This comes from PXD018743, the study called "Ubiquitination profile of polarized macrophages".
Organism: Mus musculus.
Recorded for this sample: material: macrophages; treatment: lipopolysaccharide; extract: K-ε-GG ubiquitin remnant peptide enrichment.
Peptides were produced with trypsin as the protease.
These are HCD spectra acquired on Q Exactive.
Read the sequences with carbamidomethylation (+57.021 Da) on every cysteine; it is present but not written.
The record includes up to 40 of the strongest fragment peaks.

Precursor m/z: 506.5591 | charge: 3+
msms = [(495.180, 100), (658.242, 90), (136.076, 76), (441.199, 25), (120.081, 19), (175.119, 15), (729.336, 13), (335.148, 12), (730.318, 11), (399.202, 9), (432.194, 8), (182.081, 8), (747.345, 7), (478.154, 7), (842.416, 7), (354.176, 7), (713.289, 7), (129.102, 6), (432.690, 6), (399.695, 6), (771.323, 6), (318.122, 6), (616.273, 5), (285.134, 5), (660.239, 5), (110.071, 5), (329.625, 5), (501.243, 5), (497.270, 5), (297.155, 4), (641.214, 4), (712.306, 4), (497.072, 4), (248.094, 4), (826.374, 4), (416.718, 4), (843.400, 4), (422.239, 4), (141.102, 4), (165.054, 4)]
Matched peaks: y1 175.12 | y2 335.15 | y3 495.18 | y3 2+ 248.09 | y4 658.24 | y4 2+ 329.63 | y5 771.32 | b5 747.35 | y2-NH3 318.12 | y3-NH3 478.15 | y4-NH3 641.21 | b2-NH3 354.18 | b3-NH3 501.24 | b4-NH3 616.27 | b5-H2O 729.34 | b5-NH3 730.32 | b6-H2O 842.42 | b6-NH3 843.40 | Imm-F 120.08 | Imm-Y 136.08
Best match: QK(gg)FDNLYCCR, 99%
Calculated monoisotopic mass: 1516.6551 Da; Mass error: +0.2 ppm; Bonds covered: 5 of 9; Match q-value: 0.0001; Residues the ladder does not order: Q1-N5